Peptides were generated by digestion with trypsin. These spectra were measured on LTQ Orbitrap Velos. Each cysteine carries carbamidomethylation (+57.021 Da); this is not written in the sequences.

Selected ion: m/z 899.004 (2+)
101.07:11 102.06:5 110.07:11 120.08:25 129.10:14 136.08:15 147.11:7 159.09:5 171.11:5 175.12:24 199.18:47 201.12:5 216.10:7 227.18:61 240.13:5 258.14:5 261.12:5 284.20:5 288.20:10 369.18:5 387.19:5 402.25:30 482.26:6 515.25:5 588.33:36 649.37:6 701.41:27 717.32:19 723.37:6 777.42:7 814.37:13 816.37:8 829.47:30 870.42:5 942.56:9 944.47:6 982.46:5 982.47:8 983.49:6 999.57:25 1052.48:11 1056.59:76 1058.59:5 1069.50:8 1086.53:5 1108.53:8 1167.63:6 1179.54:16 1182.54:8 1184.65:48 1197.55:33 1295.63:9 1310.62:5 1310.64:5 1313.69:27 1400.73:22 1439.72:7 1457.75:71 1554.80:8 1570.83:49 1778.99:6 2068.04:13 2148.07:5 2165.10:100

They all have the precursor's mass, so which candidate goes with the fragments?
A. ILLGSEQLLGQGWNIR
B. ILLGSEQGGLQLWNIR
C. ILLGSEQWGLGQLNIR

Result: B, ILLGSEQGGLQLWNIR. b and y ions matched: 11 for A, 15 for B and 10 for C.

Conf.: 0.99
Fragment assignments: [(101.07, "immonium Q"), (102.06, "immonium E"), (159.09, "immonium W"), (171.11, "int LG"), (175.12, "y1"), (199.18, "a2"), (227.18, "b2"), (240.13, "int LGS-H2O"), (258.14, "int LGS"), (284.20, "int LLG"), (288.20, "y2"), (387.19, "int LGSE"), (402.25, "y3"), (588.33, "y4"), (701.41, "y5"), (829.47, "y6"), (942.56, "y7"), (999.57, "y8"), (1056.59, "y9"), (1167.63, "y10-NH3"), (1184.65, "y10"), (1313.69, "y11"), (1400.73, "y12"), (1457.75, "y13"), (1570.83, "y14")]